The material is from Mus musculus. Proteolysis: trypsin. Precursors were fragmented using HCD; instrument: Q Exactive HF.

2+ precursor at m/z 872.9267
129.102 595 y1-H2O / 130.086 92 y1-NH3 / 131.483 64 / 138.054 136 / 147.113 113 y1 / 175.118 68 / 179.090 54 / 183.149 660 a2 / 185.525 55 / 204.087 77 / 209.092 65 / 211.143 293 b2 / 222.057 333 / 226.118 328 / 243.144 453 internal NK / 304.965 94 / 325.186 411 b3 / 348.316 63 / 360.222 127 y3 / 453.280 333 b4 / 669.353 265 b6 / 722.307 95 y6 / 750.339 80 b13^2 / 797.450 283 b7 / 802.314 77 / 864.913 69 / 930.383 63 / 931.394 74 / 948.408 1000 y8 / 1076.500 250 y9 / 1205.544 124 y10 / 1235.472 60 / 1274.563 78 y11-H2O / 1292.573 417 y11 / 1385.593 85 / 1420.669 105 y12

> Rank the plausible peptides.
PINKSEKPESC(+57.02)DNVK
Confidence in the match: near certain, 99%

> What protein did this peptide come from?
Kinesin-like protein KIF3A (Kif3a, P28741), residues 2 to 16.

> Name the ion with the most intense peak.
The peak at m/z 948.408 comes from y8, that is, the last 8 residues (PESCDNVK), charge 1+.

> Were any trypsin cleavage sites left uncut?
1 found, after K4.

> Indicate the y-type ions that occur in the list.
y1, y3, y6, y8, y9, y10, y11 and y12.